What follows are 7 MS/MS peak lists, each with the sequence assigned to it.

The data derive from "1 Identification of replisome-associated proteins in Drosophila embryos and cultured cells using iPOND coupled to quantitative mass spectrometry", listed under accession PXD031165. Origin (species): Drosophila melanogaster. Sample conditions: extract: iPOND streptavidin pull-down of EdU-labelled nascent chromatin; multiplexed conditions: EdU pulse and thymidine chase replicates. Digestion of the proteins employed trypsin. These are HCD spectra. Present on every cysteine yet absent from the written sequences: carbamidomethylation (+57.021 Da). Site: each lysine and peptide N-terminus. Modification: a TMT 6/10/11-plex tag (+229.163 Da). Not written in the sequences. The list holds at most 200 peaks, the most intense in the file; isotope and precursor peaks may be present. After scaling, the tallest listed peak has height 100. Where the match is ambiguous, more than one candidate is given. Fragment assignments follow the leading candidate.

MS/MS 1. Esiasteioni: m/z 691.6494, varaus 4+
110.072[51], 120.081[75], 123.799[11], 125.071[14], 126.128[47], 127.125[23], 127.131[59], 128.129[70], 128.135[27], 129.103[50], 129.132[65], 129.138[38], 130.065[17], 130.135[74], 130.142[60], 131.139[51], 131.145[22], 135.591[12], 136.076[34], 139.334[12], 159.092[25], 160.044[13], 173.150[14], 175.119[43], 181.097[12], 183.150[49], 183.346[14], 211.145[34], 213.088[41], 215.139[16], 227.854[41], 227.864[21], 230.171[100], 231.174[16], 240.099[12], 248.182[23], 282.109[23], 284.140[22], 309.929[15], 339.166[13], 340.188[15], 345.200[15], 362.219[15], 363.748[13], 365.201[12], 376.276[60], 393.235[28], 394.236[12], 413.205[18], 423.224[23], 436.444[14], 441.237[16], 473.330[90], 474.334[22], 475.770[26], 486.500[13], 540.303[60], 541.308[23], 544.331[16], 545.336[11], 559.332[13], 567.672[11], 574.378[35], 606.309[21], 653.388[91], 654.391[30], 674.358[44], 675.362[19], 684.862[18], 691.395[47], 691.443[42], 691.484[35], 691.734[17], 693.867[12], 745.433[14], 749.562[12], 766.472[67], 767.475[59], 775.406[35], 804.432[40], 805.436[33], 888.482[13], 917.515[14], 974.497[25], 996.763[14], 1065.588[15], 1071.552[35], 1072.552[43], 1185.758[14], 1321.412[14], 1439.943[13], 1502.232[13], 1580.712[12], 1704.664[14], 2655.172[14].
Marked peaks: 376.276 y1 | 473.330 y2 | 574.378 y3 | 804.432 y5 | 917.515 y6 | 393.235 b1 | 540.303 b2 | 653.388 b3 | 766.472 b4 | 1065.588 b7 | 340.188 int PLE | 413.205 int LPDS | 441.237 int PLET | 120.081 F immonium | 136.076 Y immonium | 230.171 whole tag | 126.128 reporter | 127.125 reporter | 127.131 reporter | 128.129 reporter | 128.135 reporter | 129.132 reporter | 129.138 reporter | 130.135 reporter | 130.142 reporter | 131.139 reporter | 131.145 reporter | 231.174 whole tag M+1 | 394.236 b1 M+1 | 474.334 y2 M+1 | 541.308 b2 M+1 | 654.391 b3 M+1 | 767.475 b4 M+1 | 805.436 y5 M+1
Possible identities:
  YFILPDSLPLETLLIDDTPK selected as M+2: 0.99
Mods: only the fixed ones; Backbone bonds with an ion: 10 of 19

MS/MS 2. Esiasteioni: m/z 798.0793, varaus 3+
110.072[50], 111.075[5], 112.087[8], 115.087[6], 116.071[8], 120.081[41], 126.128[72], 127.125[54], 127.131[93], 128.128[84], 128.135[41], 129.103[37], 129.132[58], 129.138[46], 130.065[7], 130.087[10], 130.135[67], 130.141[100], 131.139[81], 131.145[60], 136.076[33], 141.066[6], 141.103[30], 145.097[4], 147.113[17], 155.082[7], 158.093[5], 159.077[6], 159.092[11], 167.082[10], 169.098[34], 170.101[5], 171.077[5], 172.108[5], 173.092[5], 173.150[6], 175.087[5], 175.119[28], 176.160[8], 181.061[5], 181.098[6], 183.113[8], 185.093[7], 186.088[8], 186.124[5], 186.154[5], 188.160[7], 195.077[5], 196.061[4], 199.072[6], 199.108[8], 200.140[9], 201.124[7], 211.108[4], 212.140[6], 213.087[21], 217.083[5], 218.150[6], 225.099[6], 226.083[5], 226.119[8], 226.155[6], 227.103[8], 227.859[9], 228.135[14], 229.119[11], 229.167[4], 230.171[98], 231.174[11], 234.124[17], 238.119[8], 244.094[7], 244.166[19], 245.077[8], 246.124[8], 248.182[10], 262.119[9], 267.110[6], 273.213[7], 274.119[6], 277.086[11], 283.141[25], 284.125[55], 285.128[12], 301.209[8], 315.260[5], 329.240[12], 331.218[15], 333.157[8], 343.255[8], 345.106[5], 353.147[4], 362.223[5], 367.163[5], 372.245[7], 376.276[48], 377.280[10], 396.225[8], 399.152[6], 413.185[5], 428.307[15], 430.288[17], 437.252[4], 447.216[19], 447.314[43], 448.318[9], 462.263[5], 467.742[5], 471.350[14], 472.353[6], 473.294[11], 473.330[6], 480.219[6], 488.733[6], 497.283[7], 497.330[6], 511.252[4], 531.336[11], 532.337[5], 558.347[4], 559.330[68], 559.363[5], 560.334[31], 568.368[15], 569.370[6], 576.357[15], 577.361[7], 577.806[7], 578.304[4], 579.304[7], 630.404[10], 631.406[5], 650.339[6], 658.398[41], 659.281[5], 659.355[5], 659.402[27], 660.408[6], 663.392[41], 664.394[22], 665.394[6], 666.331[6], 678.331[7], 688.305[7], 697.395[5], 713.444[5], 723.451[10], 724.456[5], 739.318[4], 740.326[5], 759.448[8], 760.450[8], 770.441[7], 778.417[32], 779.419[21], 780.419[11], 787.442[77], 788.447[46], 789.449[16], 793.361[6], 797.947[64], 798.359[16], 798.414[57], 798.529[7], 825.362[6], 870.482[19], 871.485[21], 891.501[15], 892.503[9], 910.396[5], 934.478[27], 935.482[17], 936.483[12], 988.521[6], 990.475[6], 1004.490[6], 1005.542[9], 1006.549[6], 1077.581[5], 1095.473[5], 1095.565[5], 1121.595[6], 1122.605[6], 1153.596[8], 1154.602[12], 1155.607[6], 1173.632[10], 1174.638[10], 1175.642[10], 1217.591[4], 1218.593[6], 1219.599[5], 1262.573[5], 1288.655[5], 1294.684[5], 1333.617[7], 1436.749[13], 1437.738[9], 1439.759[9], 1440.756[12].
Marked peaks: 376.276 y1 | 447.314 y2 | 576.357 y3 | 663.392 y4 | 778.417 y5 | 891.501 y6 | 1005.542 y7 | 1173.632 y9 | 1288.655 y10 | 331.218 b1 | 430.288 b2 | 559.330 b3 | 658.398 b4 | 787.442 b5 | 934.478 b6 | 1217.591 b9 | 558.347 y3-H2O | 437.252 y6-H2O^2 | 988.521 y7-NH3 | 870.482 b6-CH4SO | 1153.596 b9-CH4SO | 531.336 a3 | 630.404 a4 | 759.448 a5 | 283.141 int PAN | 284.125 int PAD | 396.225 int PANL | 511.252 int PANLD | 230.171 whole tag | 126.128 reporter | 127.125 reporter | 127.131 reporter | 128.128 reporter | 128.135 reporter | 129.132 reporter | 129.138 reporter | 130.135 reporter | 130.141 reporter | 131.139 reporter | 131.145 reporter | 231.174 whole tag M+1 | 285.128 int PAD M+1 | 377.280 y1 M+1 | 448.318 y2 M+1 | 532.337 a3 M+1 | 560.334 b3 M+1 | 577.361 y3 M+1 | 631.406 a4 M+1 | 659.402 b4 M+1 | 660.408 b4 M+2 | 664.394 y4 M+1 | 665.394 y4 M+2 | 760.450 a5 M+1 | 779.419 y5 M+1 | 780.419 y5 M+2 | 788.447 b5 M+1 | 789.449 b5 M+2 | 871.485 b6-CH4SO M+1 | 892.503 y6 M+1 | 935.482 b6 M+1 | 936.483 b6 M+2 | 1006.549 y7 M+1 | 1154.602 b9-CH4SO M+1 | 1155.607 b9-CH4SO M+2 | 1174.638 y9 M+1 | 1175.642 y9 M+2 | 1218.593 b9 M+1 | 1219.599 b9 M+2
Possible identities:
  TVEVEM[Oxidation]PADPANLDSEAK selected as M+2: 0.99
Mods: oxidation on M6; Backbone bonds with an ion: 15 of 17

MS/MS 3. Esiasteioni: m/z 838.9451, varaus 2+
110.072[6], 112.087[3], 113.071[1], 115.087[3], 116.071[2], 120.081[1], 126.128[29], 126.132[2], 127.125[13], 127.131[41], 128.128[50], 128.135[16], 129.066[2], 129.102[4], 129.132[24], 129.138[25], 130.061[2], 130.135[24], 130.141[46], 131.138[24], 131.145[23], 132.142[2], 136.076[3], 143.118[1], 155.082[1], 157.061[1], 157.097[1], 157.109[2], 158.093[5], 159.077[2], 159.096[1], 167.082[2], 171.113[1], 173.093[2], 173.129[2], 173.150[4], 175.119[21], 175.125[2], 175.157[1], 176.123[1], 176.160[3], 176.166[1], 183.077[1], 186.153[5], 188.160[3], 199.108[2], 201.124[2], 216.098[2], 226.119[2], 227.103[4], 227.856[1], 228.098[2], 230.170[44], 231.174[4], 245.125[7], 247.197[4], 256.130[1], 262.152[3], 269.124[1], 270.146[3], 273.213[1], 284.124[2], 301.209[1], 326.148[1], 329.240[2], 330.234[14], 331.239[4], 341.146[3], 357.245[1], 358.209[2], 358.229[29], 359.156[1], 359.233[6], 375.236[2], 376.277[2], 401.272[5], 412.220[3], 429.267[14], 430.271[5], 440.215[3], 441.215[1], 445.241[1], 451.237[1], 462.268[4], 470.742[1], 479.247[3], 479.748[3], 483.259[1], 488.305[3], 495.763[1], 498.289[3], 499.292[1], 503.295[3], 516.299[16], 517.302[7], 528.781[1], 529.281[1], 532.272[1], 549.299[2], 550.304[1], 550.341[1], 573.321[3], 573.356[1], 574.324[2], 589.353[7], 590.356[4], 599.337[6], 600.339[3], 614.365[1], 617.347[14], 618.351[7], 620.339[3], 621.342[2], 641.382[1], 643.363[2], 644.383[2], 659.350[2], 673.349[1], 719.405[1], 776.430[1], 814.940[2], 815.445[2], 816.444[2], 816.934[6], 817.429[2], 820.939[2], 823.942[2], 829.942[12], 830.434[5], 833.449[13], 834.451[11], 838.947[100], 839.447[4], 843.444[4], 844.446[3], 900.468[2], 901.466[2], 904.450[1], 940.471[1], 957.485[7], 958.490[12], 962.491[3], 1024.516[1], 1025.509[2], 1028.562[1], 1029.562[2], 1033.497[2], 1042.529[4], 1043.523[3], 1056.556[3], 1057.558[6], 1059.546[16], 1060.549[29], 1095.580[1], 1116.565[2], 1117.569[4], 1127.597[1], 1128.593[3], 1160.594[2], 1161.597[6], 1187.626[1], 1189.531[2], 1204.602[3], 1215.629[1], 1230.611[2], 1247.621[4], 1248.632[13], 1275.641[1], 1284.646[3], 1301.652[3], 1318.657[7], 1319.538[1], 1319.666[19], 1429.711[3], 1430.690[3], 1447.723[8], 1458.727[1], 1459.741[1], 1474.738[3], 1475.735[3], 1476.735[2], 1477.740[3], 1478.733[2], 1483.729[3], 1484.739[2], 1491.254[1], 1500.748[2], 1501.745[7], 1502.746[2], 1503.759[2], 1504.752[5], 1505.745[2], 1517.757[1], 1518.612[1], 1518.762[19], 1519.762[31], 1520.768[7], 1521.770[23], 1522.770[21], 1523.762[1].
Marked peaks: 175.119 y1 | 262.152 y2 | 375.236 y3 | 462.268 y4 | 549.299 y5 | 620.339 y6 | 719.405 y7 | 776.430 y8 | 833.449 y9 | 962.491 y10 | 1059.546 y11 | 1160.594 y12 | 1247.621 y13 | 1318.657 y14 | 358.229 b1 | 429.267 b2 | 516.299 b3 | 617.347 b4 | 843.444 b6 | 900.468 b7 | 957.485 b8 | 1056.556 b9 | 1127.597 b10 | 1301.652 b12 | 157.109 y1-H2O | 158.093 y1-NH3 | 245.125 y2-NH3 | 358.209 y3-NH3 | 445.241 y4-NH3 | 532.272 y5-NH3 | 815.445 y9-H2O | 498.289 b3-H2O | 599.337 b4-H2O | 330.234 a1 | 401.272 a2 | 488.305 a3 | 589.353 a4 | 1028.562 a9 | 129.102 int GV-CO | 143.118 int VA-CO | 157.097 int GV | 159.077 int AS | 171.113 int VA | 173.129 int SL-CO | 199.108 int TP | 201.124 int SL | 227.103 int PE | 284.124 int PEG | 341.146 int PEGG | 440.215 int PEGGV | 112.087 R-NH3 immonium | 230.170 whole tag | 126.128 reporter | 126.132 reporter | 127.125 reporter | 127.131 reporter | 128.128 reporter | 128.135 reporter | 129.132 reporter | 129.138 reporter | 130.135 reporter | 130.141 reporter | 131.138 reporter | 131.145 reporter | 132.142 reporter M+1 | 159.096 y1-NH3 M+1 | 176.123 y1 M+1 | 231.174 whole tag M+1 | 331.239 a1 M+1 | 359.233 b1 M+1 | 430.271 b2 M+1 | 441.215 int PEGGV M+1 | 499.292 b3-H2O M+1 | 517.302 b3 M+1 | 550.304 y5 M+1 | 590.356 a4 M+1 | 600.339 b4-H2O M+1 | 618.351 b4 M+1 | 621.342 y6 M+1 | 816.444 y9-H2O M+1 | 834.451 y9 M+1 | 844.446 b6 M+1 | 901.466 b7 M+1 | 958.490 b8 M+1 | 1029.562 a9 M+1 | 1057.558 b9 M+1 | 1060.549 y11 M+1 | 1128.593 b10 M+1 | 1161.597 y12 M+1 | 1248.632 y13 M+1 | 1319.666 y14 M+1
Possible identities:
  QASTPEGGVASSLSR selected as M+1: 0.99
Mods: only the fixed ones; Backbone bonds with an ion: 14 of 14

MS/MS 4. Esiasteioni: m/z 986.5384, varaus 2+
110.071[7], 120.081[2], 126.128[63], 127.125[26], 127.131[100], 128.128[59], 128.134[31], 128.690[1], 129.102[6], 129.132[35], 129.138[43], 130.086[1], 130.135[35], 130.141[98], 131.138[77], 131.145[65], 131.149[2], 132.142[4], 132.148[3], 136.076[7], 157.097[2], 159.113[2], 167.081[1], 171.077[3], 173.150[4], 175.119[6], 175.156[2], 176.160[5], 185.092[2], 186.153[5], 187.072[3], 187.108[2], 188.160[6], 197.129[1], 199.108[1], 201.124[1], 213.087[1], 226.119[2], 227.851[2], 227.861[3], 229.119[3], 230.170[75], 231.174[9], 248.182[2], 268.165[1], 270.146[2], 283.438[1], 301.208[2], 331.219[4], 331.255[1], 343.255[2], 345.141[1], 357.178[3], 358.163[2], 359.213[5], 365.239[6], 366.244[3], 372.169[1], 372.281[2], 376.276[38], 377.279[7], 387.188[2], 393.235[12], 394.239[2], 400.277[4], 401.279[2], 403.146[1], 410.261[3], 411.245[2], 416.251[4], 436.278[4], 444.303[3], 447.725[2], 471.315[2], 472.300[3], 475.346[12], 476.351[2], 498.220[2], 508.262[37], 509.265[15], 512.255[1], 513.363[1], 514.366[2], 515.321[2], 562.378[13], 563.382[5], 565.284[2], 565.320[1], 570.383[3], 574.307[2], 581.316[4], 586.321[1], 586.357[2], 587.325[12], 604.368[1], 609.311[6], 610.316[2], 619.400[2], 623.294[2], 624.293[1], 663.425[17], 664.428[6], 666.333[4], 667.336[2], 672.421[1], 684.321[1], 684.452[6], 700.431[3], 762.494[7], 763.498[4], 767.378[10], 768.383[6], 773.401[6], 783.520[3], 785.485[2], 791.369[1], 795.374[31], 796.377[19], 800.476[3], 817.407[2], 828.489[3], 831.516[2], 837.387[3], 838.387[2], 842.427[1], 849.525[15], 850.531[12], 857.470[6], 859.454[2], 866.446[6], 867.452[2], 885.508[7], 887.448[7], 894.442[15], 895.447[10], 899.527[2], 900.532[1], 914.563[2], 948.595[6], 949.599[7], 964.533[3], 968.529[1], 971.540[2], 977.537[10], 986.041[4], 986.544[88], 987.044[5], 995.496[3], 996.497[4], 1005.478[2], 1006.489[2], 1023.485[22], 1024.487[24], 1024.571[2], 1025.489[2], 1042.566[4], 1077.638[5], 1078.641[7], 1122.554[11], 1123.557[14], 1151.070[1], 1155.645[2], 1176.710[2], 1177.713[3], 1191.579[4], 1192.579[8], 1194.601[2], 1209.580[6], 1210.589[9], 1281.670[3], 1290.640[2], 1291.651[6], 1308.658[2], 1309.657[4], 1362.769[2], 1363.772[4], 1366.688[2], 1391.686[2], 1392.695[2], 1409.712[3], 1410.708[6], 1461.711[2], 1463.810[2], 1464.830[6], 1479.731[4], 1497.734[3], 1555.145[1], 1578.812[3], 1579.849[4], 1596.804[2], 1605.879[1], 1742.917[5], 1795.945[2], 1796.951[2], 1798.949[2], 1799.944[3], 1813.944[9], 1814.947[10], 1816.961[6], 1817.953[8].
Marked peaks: 376.276 y1 | 475.346 y2 | 562.378 y3 | 663.425 y4 | 762.494 y5 | 849.525 y6 | 948.595 y7 | 1077.638 y8 | 1176.710 y9 | 1362.769 y11 | 1463.810 y12 | 393.235 b1 | 508.262 b2 | 609.311 b3 | 666.333 b4 | 795.374 b5 | 894.442 b6 | 1023.485 b7 | 1122.554 b8 | 1209.580 b9 | 1308.658 b10 | 1409.712 b11 | 831.516 y6-H2O | 1005.478 b7-H2O | 1191.579 b9-H2O | 1290.640 b10-H2O | 1391.686 b11-H2O | 365.239 a1 | 581.316 a3 | 767.378 a5 | 866.446 a6 | 995.496 a7 | 986.041 p^2 | 159.113 int VS-CO | 187.072 int GE | 187.108 int VS | 201.124 int VT | 229.119 int EV | 358.163 int EVE | 387.188 int TGEV | 403.146 int DTGE | 136.076 Y immonium | 230.170 whole tag | 126.128 reporter | 127.125 reporter | 127.131 reporter | 128.128 reporter | 128.134 reporter | 129.132 reporter | 129.138 reporter | 130.135 reporter | 130.141 reporter | 131.138 reporter | 131.145 reporter | 131.149 reporter | 132.142 reporter M+1 | 132.148 reporter M+1 | 231.174 whole tag M+1 | 366.244 a1 M+1 | 377.279 y1 M+1 | 394.239 b1 M+1 | 476.351 y2 M+1 | 509.265 b2 M+1 | 563.382 y3 M+1 | 610.316 b3 M+1 | 664.428 y4 M+1 | 667.336 b4 M+1 | 763.498 y5 M+1 | 768.383 a5 M+1 | 796.377 b5 M+1 | 850.531 y6 M+1 | 867.452 a6 M+1 | 895.447 b6 M+1 | 949.599 y7 M+1 | 986.544 p^2 M+1 | 987.044 p^2 M+2 | 996.497 a7 M+1 | 1006.489 b7-H2O M+1 | 1024.487 b7 M+1 | 1025.489 b7 M+2 | 1078.641 y8 M+1 | 1123.557 b8 M+1 | 1177.713 y9 M+1 | 1192.579 b9-H2O M+1 | 1210.589 b9 M+1 | 1291.651 b10-H2O M+1 | 1309.657 b10 M+1 | 1363.772 y11 M+1 | 1392.695 b11-H2O M+1 | 1410.708 b11 M+1
Possible identities:
  YDTGEVEVSVTSVK selected as M+1: 0.99
Mods: only the fixed ones; Backbone bonds with an ion: 13 of 13

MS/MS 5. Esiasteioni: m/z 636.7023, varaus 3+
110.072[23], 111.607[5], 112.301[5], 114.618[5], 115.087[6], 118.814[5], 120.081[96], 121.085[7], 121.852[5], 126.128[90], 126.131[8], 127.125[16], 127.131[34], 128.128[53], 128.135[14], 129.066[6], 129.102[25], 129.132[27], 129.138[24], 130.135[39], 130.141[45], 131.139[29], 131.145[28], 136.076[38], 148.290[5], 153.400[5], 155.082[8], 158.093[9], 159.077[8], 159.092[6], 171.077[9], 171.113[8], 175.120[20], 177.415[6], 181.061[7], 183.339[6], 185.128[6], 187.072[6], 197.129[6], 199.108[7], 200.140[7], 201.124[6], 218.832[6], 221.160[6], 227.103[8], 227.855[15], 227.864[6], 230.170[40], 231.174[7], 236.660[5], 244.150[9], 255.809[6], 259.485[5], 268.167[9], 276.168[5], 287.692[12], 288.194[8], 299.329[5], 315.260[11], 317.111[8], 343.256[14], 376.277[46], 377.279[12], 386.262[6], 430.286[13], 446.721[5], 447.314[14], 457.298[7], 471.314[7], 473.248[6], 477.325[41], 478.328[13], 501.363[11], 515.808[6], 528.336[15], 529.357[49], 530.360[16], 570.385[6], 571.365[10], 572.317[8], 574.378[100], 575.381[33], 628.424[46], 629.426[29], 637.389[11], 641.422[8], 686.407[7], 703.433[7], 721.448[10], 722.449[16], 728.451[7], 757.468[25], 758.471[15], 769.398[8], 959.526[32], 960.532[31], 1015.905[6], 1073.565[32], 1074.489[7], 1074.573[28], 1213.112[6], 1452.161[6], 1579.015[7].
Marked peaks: 376.277 y1 | 477.325 y2 | 574.378 y3 | 287.692 y3^2 | 721.448 y4 | 343.256 b1 | 430.286 b2 | 529.357 b3 | 628.424 b4 | 757.468 b5 | 959.526 b7 | 1073.565 b8 | 703.433 y4-H2O | 315.260 a1 | 501.363 a3 | 171.113 int PT-CO | 199.108 int PT | 317.111 int SDN | 120.081 F immonium | 230.170 whole tag | 126.128 reporter | 126.131 reporter | 127.125 reporter | 127.131 reporter | 128.128 reporter | 128.135 reporter | 129.132 reporter | 129.138 reporter | 130.135 reporter | 130.141 reporter | 131.139 reporter | 131.145 reporter | 121.085 F immonium M+1 | 231.174 whole tag M+1 | 288.194 y3^2 M+1 | 377.279 y1 M+1 | 478.328 y2 M+1 | 530.360 b3 M+1 | 575.381 y3 M+1 | 629.426 b4 M+1 | 722.449 y4 M+1 | 758.471 b5 M+1 | 960.532 b7 M+1 | 1074.573 b8 M+1
Possible identities:
  LSVVESDNLFPTK selected as M+1: 0.99
Mods: only the fixed ones; Backbone bonds with an ion: 11 of 12

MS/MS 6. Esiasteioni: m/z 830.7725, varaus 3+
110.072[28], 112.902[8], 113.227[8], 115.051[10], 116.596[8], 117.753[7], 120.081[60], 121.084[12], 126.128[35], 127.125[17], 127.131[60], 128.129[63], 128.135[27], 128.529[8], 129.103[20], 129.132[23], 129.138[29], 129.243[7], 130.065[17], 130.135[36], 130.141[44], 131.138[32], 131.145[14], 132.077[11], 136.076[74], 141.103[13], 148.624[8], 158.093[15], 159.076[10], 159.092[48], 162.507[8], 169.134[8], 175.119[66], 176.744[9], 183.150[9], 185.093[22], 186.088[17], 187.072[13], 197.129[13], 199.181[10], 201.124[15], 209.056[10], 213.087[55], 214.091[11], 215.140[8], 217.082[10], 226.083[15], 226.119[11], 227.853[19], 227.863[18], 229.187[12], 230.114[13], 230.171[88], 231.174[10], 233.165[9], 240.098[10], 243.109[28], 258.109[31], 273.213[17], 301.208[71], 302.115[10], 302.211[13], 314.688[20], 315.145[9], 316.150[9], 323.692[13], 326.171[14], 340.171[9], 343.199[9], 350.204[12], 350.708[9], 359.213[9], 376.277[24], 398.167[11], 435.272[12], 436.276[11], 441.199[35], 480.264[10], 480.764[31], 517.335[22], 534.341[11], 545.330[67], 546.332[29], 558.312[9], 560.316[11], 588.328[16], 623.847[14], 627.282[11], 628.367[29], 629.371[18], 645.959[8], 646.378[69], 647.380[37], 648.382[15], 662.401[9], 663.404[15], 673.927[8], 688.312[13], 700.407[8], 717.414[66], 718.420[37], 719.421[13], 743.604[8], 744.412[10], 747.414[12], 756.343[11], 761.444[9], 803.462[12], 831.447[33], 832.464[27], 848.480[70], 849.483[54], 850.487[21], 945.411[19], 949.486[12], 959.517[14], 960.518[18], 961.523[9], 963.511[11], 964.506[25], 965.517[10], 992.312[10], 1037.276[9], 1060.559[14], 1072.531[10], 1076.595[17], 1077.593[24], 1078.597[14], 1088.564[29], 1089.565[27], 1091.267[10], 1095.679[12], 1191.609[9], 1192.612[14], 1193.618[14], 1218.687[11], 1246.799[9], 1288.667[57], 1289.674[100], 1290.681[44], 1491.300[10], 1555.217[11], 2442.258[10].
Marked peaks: 175.119 y1 | 435.272 y3 | 534.341 y4 | 662.401 y5 | 848.480 y6 | 963.511 y7 | 1076.595 y8 | 1191.609 y9 | 1288.667 y10 | 301.208 b1 | 545.330 b3 | 646.378 b4 | 717.414 b5 | 959.517 b7 | 1088.564 b8 | 158.093 y1-NH3 | 628.367 b4-H2O | 273.213 a1 | 517.335 a3 | 1060.559 a8 | 326.171 int IPD | 441.199 int PDLD | 627.282 int PDLDW | 120.081 F immonium | 159.092 W immonium | 230.171 whole tag | 126.128 reporter | 127.125 reporter | 127.131 reporter | 128.129 reporter | 128.135 reporter | 129.132 reporter | 129.138 reporter | 130.135 reporter | 130.141 reporter | 131.138 reporter | 131.145 reporter | 121.084 F immonium M+1 | 231.174 whole tag M+1 | 302.211 b1 M+1 | 546.332 b3 M+1 | 629.371 b4-H2O M+1 | 647.380 b4 M+1 | 648.382 b4 M+2 | 663.404 y5 M+1 | 718.420 b5 M+1 | 719.421 b5 M+2 | 849.483 y6 M+1 | 850.487 y6 M+2 | 960.518 b7 M+1 | 961.523 b7 M+2 | 964.506 y7 M+1 | 965.517 y7 M+2 | 1077.593 y8 M+1 | 1078.597 y8 M+2 | 1089.565 b8 M+1 | 1192.612 y9 M+1 | 1193.618 y9 M+2 | 1289.674 y10 M+1 | 1290.681 y10 M+2
Possible identities:
  APFTANQEIPDLDWQVFLR selected as M+1: 0.99
Mods: only the fixed ones; Backbone bonds with an ion: 15 of 18

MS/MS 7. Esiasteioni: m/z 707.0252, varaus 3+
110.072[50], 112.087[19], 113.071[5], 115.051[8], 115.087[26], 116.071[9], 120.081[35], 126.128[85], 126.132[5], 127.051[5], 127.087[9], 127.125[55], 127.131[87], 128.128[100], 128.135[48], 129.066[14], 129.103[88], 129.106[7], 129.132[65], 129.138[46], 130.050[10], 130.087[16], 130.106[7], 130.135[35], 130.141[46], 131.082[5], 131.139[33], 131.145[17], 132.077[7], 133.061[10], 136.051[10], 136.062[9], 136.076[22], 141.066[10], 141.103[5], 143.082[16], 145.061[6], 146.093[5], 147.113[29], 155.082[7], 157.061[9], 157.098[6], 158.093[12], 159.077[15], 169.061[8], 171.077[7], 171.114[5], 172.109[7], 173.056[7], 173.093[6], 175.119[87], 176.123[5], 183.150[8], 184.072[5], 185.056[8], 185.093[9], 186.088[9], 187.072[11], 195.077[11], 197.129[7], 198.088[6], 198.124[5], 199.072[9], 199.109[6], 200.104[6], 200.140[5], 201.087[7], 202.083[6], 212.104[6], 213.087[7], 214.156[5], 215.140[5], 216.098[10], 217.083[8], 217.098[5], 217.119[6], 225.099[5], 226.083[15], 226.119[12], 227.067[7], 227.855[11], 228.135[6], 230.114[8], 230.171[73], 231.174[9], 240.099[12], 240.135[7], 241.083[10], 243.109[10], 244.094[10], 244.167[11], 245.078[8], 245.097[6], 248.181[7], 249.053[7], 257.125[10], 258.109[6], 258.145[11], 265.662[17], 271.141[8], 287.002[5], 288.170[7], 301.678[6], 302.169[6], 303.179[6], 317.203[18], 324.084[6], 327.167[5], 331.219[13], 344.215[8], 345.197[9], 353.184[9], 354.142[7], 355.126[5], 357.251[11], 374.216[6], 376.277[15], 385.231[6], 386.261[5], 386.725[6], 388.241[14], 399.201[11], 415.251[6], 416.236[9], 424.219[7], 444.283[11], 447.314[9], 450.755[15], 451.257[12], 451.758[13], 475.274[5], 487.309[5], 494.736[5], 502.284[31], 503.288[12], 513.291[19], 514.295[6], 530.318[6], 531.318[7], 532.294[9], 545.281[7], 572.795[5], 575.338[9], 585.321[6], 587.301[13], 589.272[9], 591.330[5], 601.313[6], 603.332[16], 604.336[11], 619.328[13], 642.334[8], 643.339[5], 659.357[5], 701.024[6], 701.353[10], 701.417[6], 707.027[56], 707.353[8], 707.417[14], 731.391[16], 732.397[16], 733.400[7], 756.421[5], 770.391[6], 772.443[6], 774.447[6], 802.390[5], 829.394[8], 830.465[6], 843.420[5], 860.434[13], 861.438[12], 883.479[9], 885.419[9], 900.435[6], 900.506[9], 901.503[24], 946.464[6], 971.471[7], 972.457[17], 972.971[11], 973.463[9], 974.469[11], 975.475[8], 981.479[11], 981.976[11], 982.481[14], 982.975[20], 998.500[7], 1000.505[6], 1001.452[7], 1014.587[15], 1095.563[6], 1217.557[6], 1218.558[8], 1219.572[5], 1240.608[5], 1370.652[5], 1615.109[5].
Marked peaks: 175.119 y1 | 331.219 y2 | 530.318 y5 | 265.662 y5^2 | 659.357 y6 | 772.443 y7 | 386.725 y7^2 | 900.506 y8 | 450.755 y8^2 | 317.203 b1 | 388.241 b2 | 502.284 b3 | 603.332 b4 | 731.391 b5 | 860.434 b6 | 974.469 b7 | 1217.557 b9 | 158.093 y1-NH3 | 385.231 y3-NH3 | 513.291 y5-NH3 | 642.334 y6-NH3 | 883.479 y8-NH3 | 998.500 y9-NH3 | 1240.608 y11-NH3 | 585.321 b4-H2O | 575.338 a4 | 200.104 int GAA | 240.099 int EGA-H2O | 258.109 int EGA | 112.087 R-NH3 immonium | 230.171 whole tag | 126.128 reporter | 126.132 reporter | 127.125 reporter | 127.131 reporter | 128.128 reporter | 128.135 reporter | 129.132 reporter | 129.138 reporter | 130.135 reporter | 130.141 reporter | 131.139 reporter | 131.145 reporter | 176.123 y1 M+1 | 231.174 whole tag M+1 | 451.257 y8^2 M+1 | 451.758 y8^2 M+2 | 503.288 b3 M+1 | 514.295 y5-NH3 M+1 | 531.318 y5 M+1 | 604.336 b4 M+1 | 643.339 y6-NH3 M+1 | 732.397 b5 M+1 | 733.400 b5 M+2 | 861.438 b6 M+1 | 901.503 y8 M+1 | 975.475 b7 M+1 | 1218.558 b9 M+1
Possible identities:
  SANTQENQDQLEGAARR selected as M+2: 0.99
Mods: only the fixed ones; Backbone bonds with an ion: 13 of 16